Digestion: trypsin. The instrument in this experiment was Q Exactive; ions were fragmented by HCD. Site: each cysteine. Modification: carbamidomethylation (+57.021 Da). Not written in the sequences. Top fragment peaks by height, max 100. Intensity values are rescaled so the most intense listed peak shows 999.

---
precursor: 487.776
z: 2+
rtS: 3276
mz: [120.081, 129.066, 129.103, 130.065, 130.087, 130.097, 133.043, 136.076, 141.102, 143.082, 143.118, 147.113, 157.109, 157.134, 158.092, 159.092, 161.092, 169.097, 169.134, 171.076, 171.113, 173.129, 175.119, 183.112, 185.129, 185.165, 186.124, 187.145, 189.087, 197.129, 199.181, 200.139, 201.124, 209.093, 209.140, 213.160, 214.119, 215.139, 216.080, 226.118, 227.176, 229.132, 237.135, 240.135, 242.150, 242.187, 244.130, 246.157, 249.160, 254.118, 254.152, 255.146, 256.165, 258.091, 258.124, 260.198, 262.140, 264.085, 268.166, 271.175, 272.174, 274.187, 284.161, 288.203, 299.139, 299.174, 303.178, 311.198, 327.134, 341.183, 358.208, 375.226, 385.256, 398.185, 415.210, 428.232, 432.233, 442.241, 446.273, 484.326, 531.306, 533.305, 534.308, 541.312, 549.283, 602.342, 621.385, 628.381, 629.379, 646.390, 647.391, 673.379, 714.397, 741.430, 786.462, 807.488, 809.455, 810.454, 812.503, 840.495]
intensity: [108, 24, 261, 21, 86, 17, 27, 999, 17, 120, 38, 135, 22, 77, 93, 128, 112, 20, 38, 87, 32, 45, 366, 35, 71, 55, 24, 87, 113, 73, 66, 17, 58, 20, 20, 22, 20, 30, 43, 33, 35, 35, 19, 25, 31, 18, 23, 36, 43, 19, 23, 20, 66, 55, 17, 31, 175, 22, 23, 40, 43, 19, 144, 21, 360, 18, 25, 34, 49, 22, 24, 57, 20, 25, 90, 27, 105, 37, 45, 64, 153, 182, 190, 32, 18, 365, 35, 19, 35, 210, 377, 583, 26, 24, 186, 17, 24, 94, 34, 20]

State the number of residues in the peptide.
It has 9 residues.

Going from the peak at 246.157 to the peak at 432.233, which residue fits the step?
A difference of 186.076 is observed; it matches tryptophan (W), residue mass 186.079.

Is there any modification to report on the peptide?
The answer is no.

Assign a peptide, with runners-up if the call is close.
* STIAAVWAR (99%)

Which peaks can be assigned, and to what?
673.379 (y6+), 175.119 (y1+), 602.342 (y5+), 786.462 (y7+), 531.306 (y4+), 284.161 (b3-H2O+), 159.092 (immonium W), 189.087 (b2+), 161.092 (a2+), 432.233 (y3+), 158.092 (y1-NH3+), 415.210 (y3-NH3+), 171.076 (b2-H2O+), 256.165 (internal IAA), 246.157 (y2+), 229.132 (y2-NH3+), 242.150 (internal AAV), 428.232 (internal AAVW), 157.109 (y1-H2O+)

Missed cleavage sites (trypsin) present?
There are none.

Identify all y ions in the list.
y1, y2, y3, y4, y5, y6 and y7.